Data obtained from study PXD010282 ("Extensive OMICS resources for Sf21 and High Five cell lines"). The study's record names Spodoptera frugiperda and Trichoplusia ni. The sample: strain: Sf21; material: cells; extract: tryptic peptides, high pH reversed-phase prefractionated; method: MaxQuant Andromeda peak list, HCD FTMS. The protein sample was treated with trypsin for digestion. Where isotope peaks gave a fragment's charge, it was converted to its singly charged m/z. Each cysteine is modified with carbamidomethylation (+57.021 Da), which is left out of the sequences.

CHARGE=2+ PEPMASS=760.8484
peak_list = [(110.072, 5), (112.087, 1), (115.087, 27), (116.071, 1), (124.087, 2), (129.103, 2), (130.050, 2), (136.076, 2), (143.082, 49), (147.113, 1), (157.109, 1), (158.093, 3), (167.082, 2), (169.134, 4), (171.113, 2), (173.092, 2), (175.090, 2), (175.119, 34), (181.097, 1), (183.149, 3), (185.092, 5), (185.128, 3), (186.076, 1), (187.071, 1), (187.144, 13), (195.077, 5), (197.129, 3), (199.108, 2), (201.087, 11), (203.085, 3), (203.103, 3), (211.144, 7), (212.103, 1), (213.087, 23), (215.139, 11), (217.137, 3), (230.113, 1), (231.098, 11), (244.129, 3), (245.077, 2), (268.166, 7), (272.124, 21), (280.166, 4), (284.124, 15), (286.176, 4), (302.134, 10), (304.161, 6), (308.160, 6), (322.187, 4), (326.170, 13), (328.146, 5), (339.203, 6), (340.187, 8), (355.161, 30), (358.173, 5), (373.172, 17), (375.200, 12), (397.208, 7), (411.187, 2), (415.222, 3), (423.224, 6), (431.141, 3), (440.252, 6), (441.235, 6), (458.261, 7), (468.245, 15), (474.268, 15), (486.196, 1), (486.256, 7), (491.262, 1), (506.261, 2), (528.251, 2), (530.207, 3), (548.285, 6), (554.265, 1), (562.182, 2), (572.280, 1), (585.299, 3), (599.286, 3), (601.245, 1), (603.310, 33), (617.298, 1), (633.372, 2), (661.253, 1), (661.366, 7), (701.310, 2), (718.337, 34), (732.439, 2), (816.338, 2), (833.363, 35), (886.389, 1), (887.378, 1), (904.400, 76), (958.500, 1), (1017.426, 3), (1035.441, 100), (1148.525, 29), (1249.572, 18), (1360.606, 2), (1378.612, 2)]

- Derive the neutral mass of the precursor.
  Applying (m/z − 1.00728) × 2 yields 1519.682 Da.

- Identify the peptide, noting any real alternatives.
  AAETLMADDEVAER
Estimated probability: 99%

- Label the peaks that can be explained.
  imm. R-17 at 112.087, a2 at 115.087, b2 at 143.082, y1-18 at 157.109, y1-17 at 158.093, int. VA at 171.113, int. AE-28 at 173.092, int. MA-28 at 175.090, y1 at 175.119, int. AD at 187.071, int. TL-28 at 187.144, int. TL-18 at 197.129, int. AE at 201.087, int. MA at 203.085, int. ET-28 at 203.103, int. ET-18 at 213.087, int. TL at 215.139, int. ET at 231.098, a3 at 244.129, int. DE at 245.077, b3 at 272.124, int. AET-18 at 284.124, int. AET at 302.134, y2 at 304.161, b4-18 at 355.161, y3-17 at 358.173, b4 at 373.172, y3 at 375.200, int. AETL at 415.222, int. ADDE at 431.141, a5 at 458.261, b5-18 at 468.245, y4 at 474.268, b5 at 486.256, y5-18 at 585.299, b6-18 at 599.286, y5 at 603.310, b6 at 617.298, y6-17 at 701.310, y6 at 718.337, y7-17 at 816.338, y7 at 833.363, y8-18 at 886.389, y8-17 at 887.378, y8 at 904.400, y9-18 at 1017.426, y9 at 1035.441, y10 at 1148.525, y11 at 1249.572, y12-18 at 1360.606, y12 at 1378.612

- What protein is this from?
  FAS-associated factor 1 isoform X1 (LOC118265774, A0A9R0DPV7, Spodoptera frugiperda), residues 171 to 184 (other genes whose proteins hold it: 1).